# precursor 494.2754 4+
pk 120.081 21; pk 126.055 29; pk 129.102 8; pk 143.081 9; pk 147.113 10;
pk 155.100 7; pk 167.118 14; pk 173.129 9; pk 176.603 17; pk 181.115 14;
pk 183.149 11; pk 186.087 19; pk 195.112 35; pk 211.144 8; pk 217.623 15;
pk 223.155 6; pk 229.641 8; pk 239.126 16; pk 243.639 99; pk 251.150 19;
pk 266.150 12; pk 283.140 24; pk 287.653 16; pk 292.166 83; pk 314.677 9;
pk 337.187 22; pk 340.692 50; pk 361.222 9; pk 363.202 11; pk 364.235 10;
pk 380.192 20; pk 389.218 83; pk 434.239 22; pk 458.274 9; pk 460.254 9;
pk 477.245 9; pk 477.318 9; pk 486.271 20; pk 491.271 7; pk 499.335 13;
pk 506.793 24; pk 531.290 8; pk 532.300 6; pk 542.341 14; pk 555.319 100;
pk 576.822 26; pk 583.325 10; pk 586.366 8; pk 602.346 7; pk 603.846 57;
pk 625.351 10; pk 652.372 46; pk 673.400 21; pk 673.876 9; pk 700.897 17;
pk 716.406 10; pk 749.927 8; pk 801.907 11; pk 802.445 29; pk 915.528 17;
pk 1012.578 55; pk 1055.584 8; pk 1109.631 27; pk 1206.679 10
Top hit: (+43.01)-AAPPPPPPPPPLESSPRVK
How sure: 80%
Observed mass: 1973.072 Da
Peak annotations: {"555.319": "y10++", "292.166": "int(PPP)", "389.218": "int(PPPP)", "603.846": "y11++", "1012.578": "y9+", "652.372": "y12++", "802.445": "y7+", "1109.631": "y10+", "283.140": "b3+", "506.793": "y9++", "673.400": "y6+", "380.192": "b4+", "486.271": "int(PPPPP)", "186.087": "b2+", "915.528": "y8+", "700.897": "y13++", "167.118": "y4+++", "499.335": "y4+", "266.150": "int(APP)", "363.202": "int(APPP)", "147.113": "y1+", "583.325": "int(PPPPPP)", "1206.679": "y11+", "477.245": "b5+", "129.102": "y1-H2O+", "586.366": "y5+", "532.300": "y15+++"}

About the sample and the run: Peptides were produced with trypsin as the protease. For these measurements the instrument was Orbitrap Exploris 480 and fragmentation was done by HCD.